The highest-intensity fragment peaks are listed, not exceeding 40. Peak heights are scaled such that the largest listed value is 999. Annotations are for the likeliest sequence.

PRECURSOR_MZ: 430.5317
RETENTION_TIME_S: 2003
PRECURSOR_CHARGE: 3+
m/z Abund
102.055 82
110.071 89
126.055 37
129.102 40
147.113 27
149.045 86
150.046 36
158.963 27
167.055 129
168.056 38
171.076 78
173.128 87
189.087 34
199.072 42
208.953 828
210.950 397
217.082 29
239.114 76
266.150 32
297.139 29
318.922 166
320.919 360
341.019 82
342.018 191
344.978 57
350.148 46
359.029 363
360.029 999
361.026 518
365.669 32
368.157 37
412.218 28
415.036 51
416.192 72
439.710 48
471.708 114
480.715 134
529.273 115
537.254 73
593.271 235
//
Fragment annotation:
y5: 593.27
y5²⁺: 297.14
y6²⁺: 365.67
y7²⁺: 416.19
y8²⁺: 480.72
y9²⁺: 537.25
b2: 217.08
y5-CH4SO: 529.27
y8-H2O²⁺: 471.71
b2-H2O: 199.07
a1: 102.06
a2: 189.09
imm(H): 110.07
Putative peptide: ESIETHPM(+15.99)SSR
Confidence in the match: 99%
Mods: oxidation on M8 | Theoretical neutral mass: 1288.5718 Da | Precursor error: +1.2 ppm | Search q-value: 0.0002 | From protein: Uncharacterized protein (RL0239, Q1MMS4) | Position in protein: 117-127 | Neutral mass: 1288.573 Da | Order not shown by the fragments: E1-S2, P7-R11

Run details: Protease used: trypsin. Spectra from Orbitrap Exploris 480, fragmentation method HCD.